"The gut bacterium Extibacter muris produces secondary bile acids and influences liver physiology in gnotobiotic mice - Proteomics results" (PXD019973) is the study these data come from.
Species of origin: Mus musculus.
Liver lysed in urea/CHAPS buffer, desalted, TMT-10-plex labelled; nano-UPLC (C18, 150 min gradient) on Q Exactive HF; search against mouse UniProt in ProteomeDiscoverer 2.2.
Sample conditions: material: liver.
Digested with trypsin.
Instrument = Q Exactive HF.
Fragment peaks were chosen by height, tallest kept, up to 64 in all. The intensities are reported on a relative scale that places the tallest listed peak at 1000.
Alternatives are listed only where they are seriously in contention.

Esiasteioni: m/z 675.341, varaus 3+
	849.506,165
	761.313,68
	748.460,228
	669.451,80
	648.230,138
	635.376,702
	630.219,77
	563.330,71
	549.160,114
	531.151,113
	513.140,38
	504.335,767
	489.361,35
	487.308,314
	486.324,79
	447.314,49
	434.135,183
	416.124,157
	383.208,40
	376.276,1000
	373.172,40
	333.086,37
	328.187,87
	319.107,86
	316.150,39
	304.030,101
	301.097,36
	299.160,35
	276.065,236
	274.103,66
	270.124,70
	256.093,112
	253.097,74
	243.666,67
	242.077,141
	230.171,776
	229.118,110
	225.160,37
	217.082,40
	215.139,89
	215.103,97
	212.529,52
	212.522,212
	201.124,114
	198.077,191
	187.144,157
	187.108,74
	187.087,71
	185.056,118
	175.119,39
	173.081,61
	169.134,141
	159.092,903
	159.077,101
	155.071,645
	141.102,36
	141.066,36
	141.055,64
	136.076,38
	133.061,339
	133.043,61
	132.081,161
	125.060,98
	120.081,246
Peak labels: 133.043 [imm(C(cam))]; 141.066 [int. GT-H2O]; 159.077 [int. GT]; 159.092 [imm(W)]; 187.108 [int. DV-CO]; 187.144 [int. TL-CO]; 201.124 [int. LD-CO]; 215.103 [int. DV]; 215.139 [int. TL]; 217.082 [int. TD]; 229.118 [int. LD]; 230.171 [intact tag]; 256.093 [int. GTD-H2O]; 274.103 [int. GTD]; 276.065 [b2]; 301.097 [int. C(+57.02)GT-H2O]; 316.150 [int. TDV]; 319.107 [int. C(+57.02)GT]; 328.187 [int. DVL]; 333.086 [b3]; 373.172 [int. GTDV]; 376.276 [y1]; 416.124 [b4-H2O]; 434.135 [b4]; 486.324 [y2-H2O]; 487.308 [y2-NH3]; 504.335 [y2]; 531.151 [b5-H2O]; 549.160 [b5]; 630.219 [b6-H2O]; 635.376 [y3]; 648.230 [b6]; 748.460 [y4]; 761.313 [b7]; 849.506 [y5]
Call: DC(+57.02)GTDVLDLWTLMQK(+229.16) (confidence 0.99)
Elemental formula: C85[13C]4H143N20[15N]O28S2
Calculated monoisotopic mass: 2022.9957 Da
Explained intensity: 69%
Backbone bonds with an ion: 11 of 14
Protein's organism: Mus musculus